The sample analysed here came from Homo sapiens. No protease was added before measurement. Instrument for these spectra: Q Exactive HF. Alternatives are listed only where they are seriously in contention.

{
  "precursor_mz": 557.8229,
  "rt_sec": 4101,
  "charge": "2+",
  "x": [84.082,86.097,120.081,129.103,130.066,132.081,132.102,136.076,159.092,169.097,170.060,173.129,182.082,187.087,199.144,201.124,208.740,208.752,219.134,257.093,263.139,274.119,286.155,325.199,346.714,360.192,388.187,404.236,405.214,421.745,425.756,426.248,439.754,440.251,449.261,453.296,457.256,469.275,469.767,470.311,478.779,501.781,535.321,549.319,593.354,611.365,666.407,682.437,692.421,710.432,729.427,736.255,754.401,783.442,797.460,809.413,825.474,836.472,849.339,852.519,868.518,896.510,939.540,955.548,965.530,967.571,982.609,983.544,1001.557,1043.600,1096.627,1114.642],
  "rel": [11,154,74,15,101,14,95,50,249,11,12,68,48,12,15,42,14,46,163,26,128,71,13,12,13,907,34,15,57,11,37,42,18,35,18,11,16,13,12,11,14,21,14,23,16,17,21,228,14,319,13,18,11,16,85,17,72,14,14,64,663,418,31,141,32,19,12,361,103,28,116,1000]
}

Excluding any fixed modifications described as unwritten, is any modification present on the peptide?
Nope.

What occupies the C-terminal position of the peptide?
L/I (leucine or isoleucine).

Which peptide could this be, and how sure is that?
APRKGTVWSL - firm

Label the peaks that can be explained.
84.082  imm(K-NH3)
86.097  imm(L/I)
132.102  y1
159.092  imm(W)
169.097  b2
201.124  y2-H2O
219.134  y2
325.199  b3
346.714  b7-H2O²⁺
405.214  y3
439.754  b8-H2O²⁺
440.251  b8-NH3²⁺
453.296  b4
593.354  b6-H2O
611.365  b6
682.437  a7
692.421  b7-H2O
710.432  b7
868.518  a8
896.510  b8
955.548  a9
965.530  b9-H2O
983.544  b9
1043.600  y9
1114.642  prec

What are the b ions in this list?
b2, b3, b4, b6, b7, b8 and b9.

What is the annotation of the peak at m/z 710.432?
The m/z 710.432 peak is b7, meaning the first 7 residues (APRKGTV), charge 1+.